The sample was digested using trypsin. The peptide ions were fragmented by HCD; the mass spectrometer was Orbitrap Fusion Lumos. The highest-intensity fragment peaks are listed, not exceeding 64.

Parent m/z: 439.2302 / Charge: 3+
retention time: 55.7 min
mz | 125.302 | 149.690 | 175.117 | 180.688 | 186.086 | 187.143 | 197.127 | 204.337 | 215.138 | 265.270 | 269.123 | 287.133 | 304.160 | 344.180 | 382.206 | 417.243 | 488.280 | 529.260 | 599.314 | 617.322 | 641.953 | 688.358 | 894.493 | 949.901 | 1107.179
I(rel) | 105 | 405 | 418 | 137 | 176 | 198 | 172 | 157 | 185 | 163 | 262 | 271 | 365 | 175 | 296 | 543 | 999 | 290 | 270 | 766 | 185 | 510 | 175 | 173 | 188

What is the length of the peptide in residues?
Number of residues: 12.

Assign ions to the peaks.
175.12 (y1); 186.09 (b2); 187.14 (int. TL-CO); 197.13 (int. TL-H2O); 215.14 (int. TL); 269.12 (b3-H2O); 287.13 (b3); 304.16 (y2); 344.18 (int. TLE); 382.21 (b4-H2O); 417.24 (y3); 488.28 (y4); 529.26 (b5); 599.31 (y5-H2O); 617.32 (y5); 688.36 (y6)

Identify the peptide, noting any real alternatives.
1) NATLEVAEALER (0.99)

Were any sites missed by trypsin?
Zero.

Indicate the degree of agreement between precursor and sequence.
The m/z should be 439.2333 in theory, so the error is -7.0 ppm.

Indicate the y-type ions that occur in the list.
y1, y2, y3, y4, y5 and y6.

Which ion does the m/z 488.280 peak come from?
For m/z 488.280, the assignment is y4: the last 4 residues (ALER), charge 1+.